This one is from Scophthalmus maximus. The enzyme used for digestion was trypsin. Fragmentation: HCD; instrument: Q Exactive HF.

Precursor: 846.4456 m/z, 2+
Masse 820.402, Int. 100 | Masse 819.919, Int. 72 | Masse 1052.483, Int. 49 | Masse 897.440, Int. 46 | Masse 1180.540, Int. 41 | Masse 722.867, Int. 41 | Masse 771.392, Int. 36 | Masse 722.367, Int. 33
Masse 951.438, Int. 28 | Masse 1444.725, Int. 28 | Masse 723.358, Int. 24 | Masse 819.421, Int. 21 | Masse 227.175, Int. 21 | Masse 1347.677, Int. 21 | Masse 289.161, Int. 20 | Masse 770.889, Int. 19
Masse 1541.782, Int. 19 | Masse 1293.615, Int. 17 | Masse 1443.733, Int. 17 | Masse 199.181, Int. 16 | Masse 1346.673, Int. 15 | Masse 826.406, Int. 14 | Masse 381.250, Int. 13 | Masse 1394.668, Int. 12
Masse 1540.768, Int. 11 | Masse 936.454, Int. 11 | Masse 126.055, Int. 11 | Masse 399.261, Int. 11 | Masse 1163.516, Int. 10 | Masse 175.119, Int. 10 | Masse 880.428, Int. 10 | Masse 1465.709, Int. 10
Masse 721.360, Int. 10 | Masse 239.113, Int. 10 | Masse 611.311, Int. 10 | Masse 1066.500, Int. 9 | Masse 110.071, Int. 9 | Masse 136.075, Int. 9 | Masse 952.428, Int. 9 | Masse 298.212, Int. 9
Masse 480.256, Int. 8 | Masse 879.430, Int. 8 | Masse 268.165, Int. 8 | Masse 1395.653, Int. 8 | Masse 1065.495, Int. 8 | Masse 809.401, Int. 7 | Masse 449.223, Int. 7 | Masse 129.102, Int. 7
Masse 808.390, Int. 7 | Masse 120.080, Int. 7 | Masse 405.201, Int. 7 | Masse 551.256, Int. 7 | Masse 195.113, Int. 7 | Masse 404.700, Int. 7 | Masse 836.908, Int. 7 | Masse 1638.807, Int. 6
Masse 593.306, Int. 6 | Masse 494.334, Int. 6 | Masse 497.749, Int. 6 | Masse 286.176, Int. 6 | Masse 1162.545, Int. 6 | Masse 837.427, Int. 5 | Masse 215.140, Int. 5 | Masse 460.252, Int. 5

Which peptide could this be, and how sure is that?
ILATLQTMPQDAAYR - 99%

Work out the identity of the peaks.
{"136.075": "immonium Y", "175.119": "y1", "199.181": "a2", "227.175": "b2", "268.165": "internal LAT-H2O", "286.176": "internal LAT", "298.212": "b3", "381.250": "b4-H2O", "399.261": "b4", "480.256": "y4", "494.334": "b5-H2O", "820.402": "y7", "951.438": "y8", "1052.483": "y9", "1163.516": "y10-NH3", "1180.540": "y10", "1293.615": "y11", "1394.668": "y12", "1465.709": "y13"}
Likely interfering peptide: THSLTASQAPPPPALESQGLFDNR (3+), giving b2 239.113, y2 289.161, y4 551.256, b6 611.311, y6 721.360, b8 826.406, b9 897.440, y8 936.454, y9 1065.495, y12 1346.673, y14 1540.768